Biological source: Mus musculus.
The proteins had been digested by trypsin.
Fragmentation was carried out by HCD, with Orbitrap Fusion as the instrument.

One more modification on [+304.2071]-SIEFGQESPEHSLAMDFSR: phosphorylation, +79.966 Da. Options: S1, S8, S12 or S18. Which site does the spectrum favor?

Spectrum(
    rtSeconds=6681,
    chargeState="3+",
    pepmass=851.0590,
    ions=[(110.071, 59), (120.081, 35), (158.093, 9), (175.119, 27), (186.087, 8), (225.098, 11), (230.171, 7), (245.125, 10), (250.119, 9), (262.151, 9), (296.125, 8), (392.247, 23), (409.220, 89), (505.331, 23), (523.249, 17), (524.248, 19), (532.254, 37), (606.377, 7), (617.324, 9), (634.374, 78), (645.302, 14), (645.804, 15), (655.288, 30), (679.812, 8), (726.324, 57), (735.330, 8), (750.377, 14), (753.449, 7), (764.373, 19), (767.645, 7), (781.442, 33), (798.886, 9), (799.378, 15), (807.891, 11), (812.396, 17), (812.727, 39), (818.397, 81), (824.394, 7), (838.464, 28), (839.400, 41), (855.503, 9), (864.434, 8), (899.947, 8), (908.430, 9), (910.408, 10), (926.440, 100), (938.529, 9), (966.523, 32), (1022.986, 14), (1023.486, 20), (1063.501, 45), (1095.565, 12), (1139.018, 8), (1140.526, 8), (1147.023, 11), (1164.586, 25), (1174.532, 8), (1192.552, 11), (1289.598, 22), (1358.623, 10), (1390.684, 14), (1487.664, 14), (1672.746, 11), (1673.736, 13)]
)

The modification is assigned to S8: [+304.2071]-SIEFGQES[+79.9663]PEHSLAMDFSR. The ion evidence from y9++ at 532.254, y8 at 926.440 and y9 at 1063.501 matches a modified S8 and not a modification on S12. With the modification on S8 there is a fit to b3 at 634.374, b4 at 781.442 and b6 at 966.523; with it on S1 there is not. y3 at 409.220, y6 at 726.324 and y8 at 926.440 can be explained by S8 but not by S18.

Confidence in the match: 99%
Fragment matches: imm. H = 110.071, imm. F = 120.081, y1-NH3 = 158.093, y1 = 175.119, int. GQ = 186.087, int. HS = 225.098, y2-NH3 = 245.125, y2 = 262.151, b1 = 392.247, y3 = 409.220, b2 = 505.331, y9-H2O++ = 523.249, y4 = 524.248, y9++ = 532.254, a3 = 606.377, b3 = 634.374, y11++ = 645.302, y11++ isotope = 645.804, y5 = 655.288, y12-H3PO4++ = 679.812, y6 = 726.324, a4 = 753.449, b11-H3PO4++ = 764.373, b4 = 781.442, b12-H3PO4++ = 807.891, precursor-H3PO4+++ = 818.397, b5 = 838.464, b13-H3PO4++ = 864.434, b14-H3PO4++ = 899.947, y8-H2O = 908.430, y16-H3PO4++ = 910.408, y8 = 926.440, a6 = 938.529, b6 = 966.523, b16-H3PO4++ = 1022.986, b16-H3PO4++ isotope = 1023.486, y9 = 1063.501, b7 = 1095.565, b8-H3PO4 = 1164.586, y10-H2O = 1174.532, y10 = 1192.552, y11 = 1289.598, y12-H3PO4 = 1358.623, b10-H3PO4 = 1390.684, y13-H3PO4 = 1487.664, y15-H3PO4 = 1672.746, y15-H3PO4 isotope = 1673.736